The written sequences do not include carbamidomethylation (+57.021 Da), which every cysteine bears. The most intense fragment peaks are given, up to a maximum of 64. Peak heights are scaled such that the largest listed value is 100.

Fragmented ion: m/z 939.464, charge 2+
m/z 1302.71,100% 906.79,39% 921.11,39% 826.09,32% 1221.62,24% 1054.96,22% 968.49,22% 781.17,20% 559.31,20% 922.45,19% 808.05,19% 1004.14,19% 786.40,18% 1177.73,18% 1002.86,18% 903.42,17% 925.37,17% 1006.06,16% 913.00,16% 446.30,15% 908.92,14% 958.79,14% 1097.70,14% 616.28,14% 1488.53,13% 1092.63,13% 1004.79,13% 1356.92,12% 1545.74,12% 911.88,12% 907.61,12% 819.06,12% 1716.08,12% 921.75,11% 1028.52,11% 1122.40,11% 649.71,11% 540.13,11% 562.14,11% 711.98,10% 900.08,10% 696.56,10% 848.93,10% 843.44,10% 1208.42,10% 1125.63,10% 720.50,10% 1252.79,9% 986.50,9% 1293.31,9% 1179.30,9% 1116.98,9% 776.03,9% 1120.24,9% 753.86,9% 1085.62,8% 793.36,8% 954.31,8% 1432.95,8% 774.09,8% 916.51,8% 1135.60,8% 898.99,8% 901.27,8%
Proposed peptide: ELEDAVESVIM(ox)TVVDGR, 0.90
Formula: C78H132N20O31S; Monoisotopic mass: 1876.9088 Da; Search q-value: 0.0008; Protein match: Uncharacterized protein (KP509_25G051600, A0A8T2RT53); Protein positions: 334-350; Taxon: Ceratopteris richardii; Order not shown by the fragments: E1-E3, A5-V6, S8-V9, M11-V13, V14-R17
Labelled peaks:
| m/z | ion |
|---|---|
| 446.30 | y4 |
| 540.13 | b5-H2O |
| 696.56 | y13 2+ |
| 753.86 | y14 2+ |
| 786.40 | b7 |
| 793.36 | y7 |
| 906.79 | y8 |
| 907.61 | y8 isotope |
| 1085.62 | b10 |
| 1092.63 | y10 |
| 1221.62 | y11 |
| 1302.71 | y12-H2O |

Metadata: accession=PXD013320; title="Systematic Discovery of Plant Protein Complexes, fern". Species sampled: Ceratopteris richardii. The sample: run type: fraction series; material: frond extract; extract: native extract, size exclusion chromatography. Digestion: trypsin. Tandem mass spectra were obtained on Orbitrap Fusion. MS2 resolution: low (0.5 m/z tolerance).